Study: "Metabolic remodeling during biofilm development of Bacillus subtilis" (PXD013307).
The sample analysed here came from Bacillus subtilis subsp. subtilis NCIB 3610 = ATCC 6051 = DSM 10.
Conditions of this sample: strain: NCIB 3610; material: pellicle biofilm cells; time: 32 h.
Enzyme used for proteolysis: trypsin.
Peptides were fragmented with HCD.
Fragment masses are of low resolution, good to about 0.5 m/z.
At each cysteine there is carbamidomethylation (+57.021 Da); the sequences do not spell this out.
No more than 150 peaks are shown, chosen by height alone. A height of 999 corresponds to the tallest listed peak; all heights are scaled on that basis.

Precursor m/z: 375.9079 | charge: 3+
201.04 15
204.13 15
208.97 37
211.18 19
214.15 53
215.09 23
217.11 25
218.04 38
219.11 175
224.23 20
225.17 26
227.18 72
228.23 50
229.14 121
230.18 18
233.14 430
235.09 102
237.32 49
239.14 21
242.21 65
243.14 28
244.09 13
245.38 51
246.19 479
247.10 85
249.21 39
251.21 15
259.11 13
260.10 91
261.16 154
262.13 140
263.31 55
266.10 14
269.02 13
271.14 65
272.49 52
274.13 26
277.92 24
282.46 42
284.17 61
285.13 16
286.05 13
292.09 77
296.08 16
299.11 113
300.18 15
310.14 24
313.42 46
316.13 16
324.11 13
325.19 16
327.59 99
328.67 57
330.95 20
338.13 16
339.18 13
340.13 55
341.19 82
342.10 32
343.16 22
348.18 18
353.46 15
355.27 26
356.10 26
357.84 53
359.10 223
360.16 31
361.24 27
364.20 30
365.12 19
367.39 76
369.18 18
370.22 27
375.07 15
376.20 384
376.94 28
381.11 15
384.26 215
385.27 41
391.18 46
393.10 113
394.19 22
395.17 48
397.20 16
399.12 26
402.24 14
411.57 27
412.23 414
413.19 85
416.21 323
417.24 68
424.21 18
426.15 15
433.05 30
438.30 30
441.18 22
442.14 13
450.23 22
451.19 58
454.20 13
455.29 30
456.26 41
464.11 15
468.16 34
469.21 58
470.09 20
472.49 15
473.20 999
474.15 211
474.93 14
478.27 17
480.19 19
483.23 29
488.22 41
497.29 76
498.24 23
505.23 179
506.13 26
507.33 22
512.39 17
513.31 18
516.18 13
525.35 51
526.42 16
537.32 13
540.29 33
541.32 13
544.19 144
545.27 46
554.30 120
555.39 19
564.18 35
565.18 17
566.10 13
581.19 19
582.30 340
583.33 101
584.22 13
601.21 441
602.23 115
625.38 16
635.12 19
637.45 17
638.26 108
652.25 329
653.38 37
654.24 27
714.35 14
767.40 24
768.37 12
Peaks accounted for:
y2-NH3: 229.14
y2: 246.19
a3: 271.14
b3: 299.11
b7^2: 327.59
y3-H2O: 341.19
y3: 359.10
y3+i: 360.16
b9^2 or a4: 384.26
b4: 412.23
b4+i: 413.19
y4: 416.21
y4+i: 417.24
y5: 473.20
y5+i: 474.15
b5: 525.35
b5+i: 526.42
y6: 544.19
y6+i: 545.27
b6: 582.30
b6+i: 583.33
y7: 601.21
y7+i: 602.23
b9: 767.40
b9+i: 768.37
Best candidate: KIGIIGAGGIAR - 0.99
PTMs: none; Calculated monoisotopic mass: 1124.7030 Da; Error: -1.0 ppm; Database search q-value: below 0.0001; Protein: Glucose-6-phosphate 3-dehydrogenase (ntdC, O07564)